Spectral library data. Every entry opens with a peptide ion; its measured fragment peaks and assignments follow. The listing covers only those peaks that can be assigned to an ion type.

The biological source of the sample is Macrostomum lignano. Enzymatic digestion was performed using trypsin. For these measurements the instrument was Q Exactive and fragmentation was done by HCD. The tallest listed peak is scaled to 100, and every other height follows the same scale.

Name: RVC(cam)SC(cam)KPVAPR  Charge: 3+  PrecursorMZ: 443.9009
(791.366 m/z, 14) = b6
(774.341 m/z, 4) = b6-NH3
(667.426 m/z, 4) = y6
(663.271 m/z, 25) = b5
(635.276 m/z, 23) = a5
(539.331 m/z, 100) = y5
(522.306 m/z, 3) = y5-NH3
(503.240 m/z, 14) = b4
(485.229 m/z, 3) = b4-H2O
(475.244 m/z, 9) = a4
(442.278 m/z, 19) = y4
(438.227 m/z, 2) = prec-NH3(3+)
(416.207 m/z, 8) = b3
(343.209 m/z, 22) = y3
(326.182 m/z, 6) = y3-NH3
(325.198 m/z, 2) = y3-H2O
(289.133 m/z, 4) = internal C(cam)K
(272.172 m/z, 8) = y2
(270.169 m/z, 23) = y5(2+)
(268.166 m/z, 4) = internal PVA
(256.177 m/z, 3) = b2
(255.145 m/z, 15) = y2-NH3
(248.070 m/z, 2) = internal C(cam)S
(228.182 m/z, 2) = a2
(208.608 m/z, 2) = b3(2+)
(197.129 m/z, 7) = internal PV
(175.119 m/z, 12) = y1
(169.134 m/z, 15) = internal PV-CO
(169.097 m/z, 3) = internal AP
(158.093 m/z, 2) = y1-NH3
(157.109 m/z, 2) = y1-H2O
(141.102 m/z, 2) = internal AP-CO
(133.043 m/z, 9) = imm(C(cam))
(112.087 m/z, 4) = imm(R-NH3)
Assignment confidence: confident

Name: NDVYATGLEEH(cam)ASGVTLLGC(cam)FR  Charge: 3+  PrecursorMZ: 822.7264
(1632.770 m/z, 3) = y14
(1503.734 m/z, 6) = y13
(1374.700 m/z, 9) = y12
(1180.613 m/z, 26) = y11
(1109.577 m/z, 29) = y10
(1069.518 m/z, 18) = y19(2+)
(1060.510 m/z, 4) = y19-H2O(2+)
(1022.547 m/z, 11) = y9
(987.988 m/z, 14) = y18(2+)
(952.469 m/z, 15) = y17(2+)
(901.946 m/z, 9) = y16(2+)
(873.435 m/z, 3) = y15(2+)
(866.457 m/z, 13) = y7
(816.889 m/z, 4) = y14(2+)
(765.407 m/z, 6) = y6
(752.871 m/z, 4) = y13(2+) 13C
(752.371 m/z, 3) = y13(2+)
(687.850 m/z, 12) = y12(2+)
(652.321 m/z, 11) = y5
(635.296 m/z, 3) = y5-NH3
(539.239 m/z, 23) = y4
(522.212 m/z, 3) = y4-NH3
(329.145 m/z, 72) = b3
(312.119 m/z, 9) = b3-NH3
(311.135 m/z, 8) = b3-H2O
(305.160 m/z, 3) = y2-NH3
(301.150 m/z, 9) = a3
(300.155 m/z, 3) = internal GLE
(266.124 m/z, 3) = internal H(cam)A
(263.139 m/z, 5) = internal VY
(235.144 m/z, 7) = internal VY-CO
(235.107 m/z, 7) = internal YA
(230.077 m/z, 100) = b2
(227.175 m/z, 2) = internal LL
(215.139 m/z, 4) = internal TL
(215.102 m/z, 4) = internal DV
(213.050 m/z, 5) = b2-NH3
(212.067 m/z, 5) = b2-H2O
(207.113 m/z, 3) = internal YA-CO
(202.082 m/z, 23) = a2
(201.123 m/z, 3) = internal VT
(199.181 m/z, 4) = internal LL-CO
(187.144 m/z, 5) = internal TL-CO
(187.108 m/z, 3) = internal DV-CO
(175.119 m/z, 11) = y1
(173.128 m/z, 3) = internal VT-CO
(171.113 m/z, 5) = internal GL
(158.092 m/z, 4) = y1-NH3
(143.118 m/z, 6) = internal GL-CO
(136.076 m/z, 27) = imm(Y)
(133.043 m/z, 3) = imm(C(cam))
(120.081 m/z, 12) = imm(F)
(110.072 m/z, 8) = imm(H)
Assignment confidence: probable